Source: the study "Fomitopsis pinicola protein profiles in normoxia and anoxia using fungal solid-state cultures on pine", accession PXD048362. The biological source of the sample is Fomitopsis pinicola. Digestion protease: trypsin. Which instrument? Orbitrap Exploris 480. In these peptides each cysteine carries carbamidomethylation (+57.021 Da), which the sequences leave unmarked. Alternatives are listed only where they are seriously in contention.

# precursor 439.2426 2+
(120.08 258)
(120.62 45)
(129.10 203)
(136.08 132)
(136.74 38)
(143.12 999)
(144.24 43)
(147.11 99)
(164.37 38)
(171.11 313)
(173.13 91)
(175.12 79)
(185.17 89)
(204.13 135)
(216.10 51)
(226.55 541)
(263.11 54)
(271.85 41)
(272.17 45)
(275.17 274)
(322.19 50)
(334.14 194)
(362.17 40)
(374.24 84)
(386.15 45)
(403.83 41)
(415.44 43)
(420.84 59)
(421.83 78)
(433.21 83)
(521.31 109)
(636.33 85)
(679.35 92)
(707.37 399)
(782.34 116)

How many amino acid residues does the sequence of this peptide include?
Its length is 9 residues.

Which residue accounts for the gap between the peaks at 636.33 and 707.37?
The peaks are 71.04 apart, matching alanine (A) with residue mass 71.04.

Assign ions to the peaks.
120.08 immonium F | 129.10 y1-H2O | 143.12 a2 | 147.11 y1 | 171.11 b2 | 204.13 y2 | 275.17 y3 | 334.14 int(ADF) | 374.24 y4 | 433.21 int(VADF) | 521.31 y5 | 636.33 y6 | 707.37 y7

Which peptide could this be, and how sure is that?
AVADFVAGK (confidence 99%)

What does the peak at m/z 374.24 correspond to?
At m/z 374.24: y4, corresponding to the last 4 residues (VAGK), charge 1+.

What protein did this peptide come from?
NADH-ubiquinone oxidoreductase 78 kDa subunit, mitochondrial (DAEQUDRAFT_717271, A0A165LYB6, Daedalea quercina), residues 466 to 474 (shared; other genes: 1).

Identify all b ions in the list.
b2.